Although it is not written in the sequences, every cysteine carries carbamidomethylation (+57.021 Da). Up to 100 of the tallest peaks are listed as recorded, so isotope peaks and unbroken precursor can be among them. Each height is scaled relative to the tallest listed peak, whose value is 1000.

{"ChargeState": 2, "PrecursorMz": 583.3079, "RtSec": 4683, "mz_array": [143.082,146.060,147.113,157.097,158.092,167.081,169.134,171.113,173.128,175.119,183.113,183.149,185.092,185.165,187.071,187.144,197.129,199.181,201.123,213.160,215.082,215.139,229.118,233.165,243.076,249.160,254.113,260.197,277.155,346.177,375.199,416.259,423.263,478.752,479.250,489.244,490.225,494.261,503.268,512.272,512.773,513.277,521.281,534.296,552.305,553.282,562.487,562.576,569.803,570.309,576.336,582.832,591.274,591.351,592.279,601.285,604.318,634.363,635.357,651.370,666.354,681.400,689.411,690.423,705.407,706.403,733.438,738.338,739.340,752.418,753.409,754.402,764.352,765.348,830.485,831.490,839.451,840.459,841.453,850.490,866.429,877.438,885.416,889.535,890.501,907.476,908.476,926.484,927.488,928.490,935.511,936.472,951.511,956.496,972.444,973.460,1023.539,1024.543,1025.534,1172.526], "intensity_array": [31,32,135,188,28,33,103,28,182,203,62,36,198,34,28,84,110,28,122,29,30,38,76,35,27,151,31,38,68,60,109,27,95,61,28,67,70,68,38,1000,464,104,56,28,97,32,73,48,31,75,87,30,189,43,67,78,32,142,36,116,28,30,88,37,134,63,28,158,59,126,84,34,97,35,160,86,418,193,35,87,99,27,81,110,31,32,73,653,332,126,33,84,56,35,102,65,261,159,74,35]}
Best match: [Carbamyl]-VPSSTVEYLK
P(correct): 0.99
Modifications: carbamylation on the N-terminus; Calculated monoisotopic mass: 1164.6027 Da; Intensity explained: 45%; Backbone bonds with an ion: 9 of 9; Source protein: Mth938 domain-containing protein (AAMDC, Q9H7C9); Residues: 77-86; Precursor neutral mass: 1164.601 Da
Assignments:
512.272	y9 2+
926.484	y8
512.773	y9 2+ iso1
839.451	y7
927.488	y8 iso1
1023.539	y9
840.459	y7 iso1
1024.543	y9 iso1
147.113	y1
752.418	y6
928.490	y8 iso2
651.370	y5
513.277	y9 2+ iso2
552.305	y4
423.263	y3
601.285	int(PSSTVE)
908.476	y8-H2O
503.268	y9-H2O 2+
260.197	y2
143.082	b1
534.296	y4-H2O

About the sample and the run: The sample derives from Homo sapiens. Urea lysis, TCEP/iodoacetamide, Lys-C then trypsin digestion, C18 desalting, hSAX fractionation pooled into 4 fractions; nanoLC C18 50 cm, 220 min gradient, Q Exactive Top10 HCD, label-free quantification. Sample conditions: strain: NB4; material: cells; medium: RPMI-1640; method: label-free nanoLC-MS/MS, Q Exactive, Top10 HCD. Proteolytic enzyme: trypsin. Note that fragmentation was by HCD.